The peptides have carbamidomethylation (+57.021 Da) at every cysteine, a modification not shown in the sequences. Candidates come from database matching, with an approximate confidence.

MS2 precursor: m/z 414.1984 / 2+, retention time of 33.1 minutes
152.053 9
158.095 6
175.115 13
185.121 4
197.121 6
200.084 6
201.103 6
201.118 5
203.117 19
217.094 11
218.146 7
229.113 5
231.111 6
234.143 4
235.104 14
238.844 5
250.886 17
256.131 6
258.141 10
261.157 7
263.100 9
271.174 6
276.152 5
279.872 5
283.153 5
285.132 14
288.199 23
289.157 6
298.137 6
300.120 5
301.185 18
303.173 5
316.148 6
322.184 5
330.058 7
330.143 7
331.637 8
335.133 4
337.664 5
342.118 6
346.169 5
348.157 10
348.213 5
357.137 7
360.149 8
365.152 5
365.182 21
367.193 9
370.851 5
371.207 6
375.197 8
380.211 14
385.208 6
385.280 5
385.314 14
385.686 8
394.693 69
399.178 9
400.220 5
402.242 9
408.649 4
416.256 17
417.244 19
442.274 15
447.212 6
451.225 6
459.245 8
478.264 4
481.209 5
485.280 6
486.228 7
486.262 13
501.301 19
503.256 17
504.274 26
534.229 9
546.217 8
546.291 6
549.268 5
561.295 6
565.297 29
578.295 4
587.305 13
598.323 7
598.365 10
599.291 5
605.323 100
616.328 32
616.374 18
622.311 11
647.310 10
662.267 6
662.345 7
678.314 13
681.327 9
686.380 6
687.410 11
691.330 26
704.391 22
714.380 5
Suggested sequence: FDSIM[+15.9949]AK (prob. 0.45)
Annotation:
* 201.118 = y2-NH3
* 218.146 = y2
* 235.104 = a2
* 263.100 = b2
* 283.153 = y5 2+
* 301.185 = y3-CH4SO
* 348.157 = y3-NH3
* 365.182 = y3
* 478.264 = y4
* 501.301 = y5-CH4SO
* 565.297 = y5
* 616.328 = y6-CH4SO

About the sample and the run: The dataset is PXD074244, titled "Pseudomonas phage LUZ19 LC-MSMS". The sample analysed here came from Pseudomonas phage LUZ19. Protease: trypsin. The instrument used was impact II.